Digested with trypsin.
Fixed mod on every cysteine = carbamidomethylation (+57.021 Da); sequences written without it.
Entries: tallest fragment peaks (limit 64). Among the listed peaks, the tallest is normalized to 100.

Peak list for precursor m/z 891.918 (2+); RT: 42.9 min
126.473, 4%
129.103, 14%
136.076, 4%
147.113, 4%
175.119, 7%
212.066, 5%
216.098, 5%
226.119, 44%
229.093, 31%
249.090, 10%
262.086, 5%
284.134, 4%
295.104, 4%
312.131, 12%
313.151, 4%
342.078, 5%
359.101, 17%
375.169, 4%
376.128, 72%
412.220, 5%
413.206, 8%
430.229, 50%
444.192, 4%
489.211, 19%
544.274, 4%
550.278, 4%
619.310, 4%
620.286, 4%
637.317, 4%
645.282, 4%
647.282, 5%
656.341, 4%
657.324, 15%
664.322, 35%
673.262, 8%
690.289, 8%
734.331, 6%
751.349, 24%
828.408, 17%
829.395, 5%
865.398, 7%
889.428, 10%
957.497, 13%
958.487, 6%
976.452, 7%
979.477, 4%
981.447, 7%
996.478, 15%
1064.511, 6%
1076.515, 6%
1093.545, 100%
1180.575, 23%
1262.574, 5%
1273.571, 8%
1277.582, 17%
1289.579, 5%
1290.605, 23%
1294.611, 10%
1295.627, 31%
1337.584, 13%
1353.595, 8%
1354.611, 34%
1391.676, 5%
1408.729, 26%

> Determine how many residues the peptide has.
Its length is 16 residues.

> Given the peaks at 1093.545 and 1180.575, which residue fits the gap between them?
The gap is 87.030, which matches serine (S), residue mass 87.032.

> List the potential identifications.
{"NNM[Oxidation]LNSPPAHFNPQSV": "99%"}

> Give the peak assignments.
212.066 [b2-NH3], 216.098 [QS internal], 226.119 [PQ internal], 229.093 [b2], 262.086 [NM[Oxidation] internal], 312.131 [b3-CH4SO], 313.151 [PQS internal], 359.101 [b3-NH3], 375.169 [NM[Oxidation]L internal], 376.128 [b3], 412.220 [y4-H2O], 413.206 [y4-NH3], 430.229 [y4], 489.211 [b4], 544.274 [y5], 550.278 [PPAHF internal], 620.286 [b11 2+], 664.322 [PPAHFN internal], 673.262 [b6-NH3], 690.289 [b6], 828.408 [y7], 979.477 [y9-NH3], 996.478 [y9], 1076.515 [y10-NH3], 1093.545 [y10], 1180.575 [y11], 1277.582 [y12-NH3], 1294.611 [y12], 1353.595 [b12]

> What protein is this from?
Serine/threonine-protein phosphatase (SMACR_08068, A0A8S8ZSM0), residues 516 to 531.